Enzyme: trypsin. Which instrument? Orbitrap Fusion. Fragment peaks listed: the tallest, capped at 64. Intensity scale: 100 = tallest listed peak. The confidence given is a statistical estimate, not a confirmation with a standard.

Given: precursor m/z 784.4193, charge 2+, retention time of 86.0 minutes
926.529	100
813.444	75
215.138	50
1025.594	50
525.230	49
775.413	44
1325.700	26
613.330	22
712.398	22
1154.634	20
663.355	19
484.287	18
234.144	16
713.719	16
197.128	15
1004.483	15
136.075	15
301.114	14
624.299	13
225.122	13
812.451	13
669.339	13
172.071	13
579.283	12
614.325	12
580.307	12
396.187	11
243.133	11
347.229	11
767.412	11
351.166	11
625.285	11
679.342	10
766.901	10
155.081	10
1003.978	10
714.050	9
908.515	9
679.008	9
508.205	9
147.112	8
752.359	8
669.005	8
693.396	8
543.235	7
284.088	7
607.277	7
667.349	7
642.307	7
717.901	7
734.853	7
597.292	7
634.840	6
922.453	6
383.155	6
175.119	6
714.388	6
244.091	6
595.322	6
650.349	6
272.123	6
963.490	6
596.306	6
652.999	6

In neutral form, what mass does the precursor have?
The value is 1566.824 Da, the product of (m/z − 1.00728) and 2.

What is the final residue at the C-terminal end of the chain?
It is lysine (K).

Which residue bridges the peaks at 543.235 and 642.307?
The observed gap, 99.072, agrees with the residue mass of valine (V), 99.068.

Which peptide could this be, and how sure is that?
EIGNEVLTVEHLSK
Confidence in the match: almost certain, 99%

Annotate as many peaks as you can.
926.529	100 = y8
813.444	75 = y7
215.138	50 = a2
1025.594	50 = y9
525.230	49 = b5-H2O
775.413	44 = parent-H2O++
1325.700	26 = y12
613.330	22 = y5
712.398	22 = y6
1154.634	20 = y10
663.355	19 = y12++
484.287	18 = y4
234.144	16 = y2
713.719	16 = unassigned
197.128	15 = unassigned
1004.483	15 = unassigned
136.075	15 = unassigned
301.114	14 = internal GNE
624.299	13 = b6-H2O
225.122	13 = b2-H2O
812.451	13 = unassigned
669.339	13 = unassigned
172.071	13 = internal GN
579.283	12 = unassigned
614.325	12 = unassigned
580.307	12 = unassigned
396.187	11 = b4-H2O
243.133	11 = b2
347.229	11 = y3
767.412	11 = unassigned
351.166	11 = unassigned
625.285	11 = b6-NH3
679.342	10 = unassigned
766.901	10 = unassigned
155.081	10 = unassigned
1003.978	10 = unassigned
714.050	9 = unassigned
908.515	9 = y8-H2O
679.008	9 = unassigned
508.205	9 = unassigned
147.112	8 = y1
752.359	8 = unassigned
669.005	8 = unassigned
693.396	8 = unassigned
543.235	7 = b5
284.088	7 = unassigned
607.277	7 = unassigned
667.349	7 = unassigned
642.307	7 = b6
717.901	7 = unassigned
734.853	7 = unassigned
597.292	7 = unassigned
634.840	6 = y11++
922.453	6 = unassigned
383.155	6 = unassigned
175.119	6 = unassigned
714.388	6 = unassigned
244.091	6 = internal NE
595.322	6 = y5-H2O
650.349	6 = unassigned
272.123	6 = unassigned
963.490	6 = unassigned
596.306	6 = y5-NH3
652.999	6 = unassigned

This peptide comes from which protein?
ATP-binding cassette domain-containing protein (ABID13_001778, A0A3E2VEN5, Enterocloster citroniae), residues 314 to 327 (other genes whose proteins hold it: 1).

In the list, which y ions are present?
y1, y2, y3, y4, y5, y6, y7, y8, y9, y10, y11 and y12.

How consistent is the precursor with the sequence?
A theoretical m/z of 784.4199 puts the error at -0.8 ppm.

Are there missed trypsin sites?
None were missed.